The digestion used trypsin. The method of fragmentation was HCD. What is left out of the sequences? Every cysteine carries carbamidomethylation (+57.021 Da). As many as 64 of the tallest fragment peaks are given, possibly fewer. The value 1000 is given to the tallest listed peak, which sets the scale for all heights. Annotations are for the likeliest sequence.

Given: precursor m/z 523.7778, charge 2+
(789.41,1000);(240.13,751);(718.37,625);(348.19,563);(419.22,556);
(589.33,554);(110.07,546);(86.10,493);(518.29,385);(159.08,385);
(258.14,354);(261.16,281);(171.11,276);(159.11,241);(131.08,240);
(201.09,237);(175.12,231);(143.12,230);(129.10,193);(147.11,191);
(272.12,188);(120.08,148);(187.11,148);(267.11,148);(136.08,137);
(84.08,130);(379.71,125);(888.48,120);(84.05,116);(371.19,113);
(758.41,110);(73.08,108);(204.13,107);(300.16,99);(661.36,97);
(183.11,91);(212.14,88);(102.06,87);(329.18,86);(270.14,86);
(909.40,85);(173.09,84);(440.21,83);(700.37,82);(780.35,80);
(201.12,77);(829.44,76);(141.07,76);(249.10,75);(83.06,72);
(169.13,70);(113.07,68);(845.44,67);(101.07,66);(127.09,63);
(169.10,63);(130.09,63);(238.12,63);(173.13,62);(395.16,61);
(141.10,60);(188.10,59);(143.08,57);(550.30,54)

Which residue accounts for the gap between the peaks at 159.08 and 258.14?
Observed difference: 99.06. Matching residue: valine (V). Residue mass: 99.07.

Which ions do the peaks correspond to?
imm. E-H2O 84.05, imm. K-NH3 84.08, imm. E 102.06, y1-H2O 129.10, y1-NH3 130.09, a2 131.08, b2-H2O 141.07, internal-VA-CO 143.12, y1 147.11, b2 159.08, internal-VA 171.11, internal-AE-CO 173.09, y2-NH3 187.11, internal-AE 201.09, y2 204.13, b3-H2O 240.13, b3 258.14, y3 261.16, internal-AEA 272.12, internal-VAE 300.16, b4 329.18, y4 348.19, internal-VAEA 371.19, y5 419.22, b5-H2O 440.21, y6 518.29, y7 589.33, y8-H2O 700.37, y8 718.37, y9 789.41, y10 888.48

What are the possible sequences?
ASVAEAVASGGK (0.99)

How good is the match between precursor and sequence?
Calculation gives m/z 523.7775, hence an error of +0.6 ppm.

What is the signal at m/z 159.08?
m/z 159.08, ion b2, the first 2 residues (AS), charge 1+.